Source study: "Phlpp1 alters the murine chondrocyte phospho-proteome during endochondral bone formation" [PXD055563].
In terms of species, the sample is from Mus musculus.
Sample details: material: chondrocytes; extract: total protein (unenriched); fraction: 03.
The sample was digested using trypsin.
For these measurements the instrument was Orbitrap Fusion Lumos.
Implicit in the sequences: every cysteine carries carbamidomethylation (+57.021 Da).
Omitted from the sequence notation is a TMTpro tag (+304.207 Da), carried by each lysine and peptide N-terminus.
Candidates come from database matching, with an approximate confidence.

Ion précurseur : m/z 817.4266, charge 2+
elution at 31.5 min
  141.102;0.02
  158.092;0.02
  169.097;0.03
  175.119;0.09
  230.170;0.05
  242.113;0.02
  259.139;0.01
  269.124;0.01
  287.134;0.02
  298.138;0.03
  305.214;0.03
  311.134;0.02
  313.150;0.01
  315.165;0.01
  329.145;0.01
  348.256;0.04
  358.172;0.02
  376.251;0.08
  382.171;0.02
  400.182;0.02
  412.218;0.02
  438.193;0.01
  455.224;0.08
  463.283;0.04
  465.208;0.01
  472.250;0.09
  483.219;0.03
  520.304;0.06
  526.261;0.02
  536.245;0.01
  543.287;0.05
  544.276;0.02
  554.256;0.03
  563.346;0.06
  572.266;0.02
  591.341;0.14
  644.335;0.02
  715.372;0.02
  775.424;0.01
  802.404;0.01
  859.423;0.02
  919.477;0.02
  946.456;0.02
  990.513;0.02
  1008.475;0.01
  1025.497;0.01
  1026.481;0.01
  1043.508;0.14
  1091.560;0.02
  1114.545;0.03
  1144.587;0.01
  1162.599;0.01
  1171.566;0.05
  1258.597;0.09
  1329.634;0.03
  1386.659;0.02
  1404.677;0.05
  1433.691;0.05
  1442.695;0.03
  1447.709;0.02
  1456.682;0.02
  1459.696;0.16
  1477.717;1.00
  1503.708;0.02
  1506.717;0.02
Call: ASGAPSGSATAPAER
Assignment confidence: 0.99
Competing matches: none
Modifications: only the fixed ones
Formula: C61[13C]7H113N19[15N]2O25
Monoisotopic mass: 1632.8392 Da
Matched intensity: 45%
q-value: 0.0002
Peak identities:
158.092: y1-17
175.119: y1
242.113: int(PSG)
287.134: y2-17
298.138: int(PAE)
305.214: whole tag
313.150: int(SGAP)
329.145: int(PSGS)
348.256: a1
358.172: y3-17
376.251: b1
400.182: int(PSGSA)
455.224: y4-17
463.283: b2
472.250: y4
520.304: b3
526.261: y5-17
543.287: y5
563.346: a4
591.341: b4
644.335: y6
715.372: y7
775.424: b6
802.404: y8
859.423: y9
919.477: b8
946.456: y10
990.513: b9
1025.497: y11-18
1026.481: y11-17
1043.508: y11
1091.560: b10
1114.545: y12
1144.587: b11-18
1162.599: b11
1171.566: y13
1258.597: y14